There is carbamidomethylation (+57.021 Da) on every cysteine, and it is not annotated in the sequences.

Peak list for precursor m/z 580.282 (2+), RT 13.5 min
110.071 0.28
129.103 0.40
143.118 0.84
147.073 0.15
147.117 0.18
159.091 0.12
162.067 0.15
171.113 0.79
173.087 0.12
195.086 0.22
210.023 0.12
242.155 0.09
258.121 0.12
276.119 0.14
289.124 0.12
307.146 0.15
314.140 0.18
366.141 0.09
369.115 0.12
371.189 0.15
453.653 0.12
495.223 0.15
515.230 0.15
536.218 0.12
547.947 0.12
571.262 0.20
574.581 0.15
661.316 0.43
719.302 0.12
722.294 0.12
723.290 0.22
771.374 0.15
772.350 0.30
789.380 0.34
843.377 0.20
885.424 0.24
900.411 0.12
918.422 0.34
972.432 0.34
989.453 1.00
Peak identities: y6 661.316, y7 +Q 789.380, y8 +E 918.422, y9 +A 989.453, y9 2+ 495.223, b2 +AV 171.113, b3 +A 242.155, b4 +E 371.189, b8 885.424, y7-H2O 771.374, y7-NH3 772.350, y8-H2O 900.411, y9-NH3 972.432, a2 143.118
Best hit: AVAEQKEEQGA
Probability correct: 0.99
Monoisotopic mass: 1158.5517 Da
Bonds covered: 5 of 10
From protein: Large ribosomal subunit protein uL10 (rplJ, A0A9Q1ZVW0)
Species: Bacillus thuringiensis
Measured neutral mass: 1158.549 Da

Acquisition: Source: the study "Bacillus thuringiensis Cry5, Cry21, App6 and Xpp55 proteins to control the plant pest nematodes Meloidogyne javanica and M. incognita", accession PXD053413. Taxon: Bacillus thuringiensis. Proteins were digested with trypsin. Instrument of acquisition: TripleTOF 6600.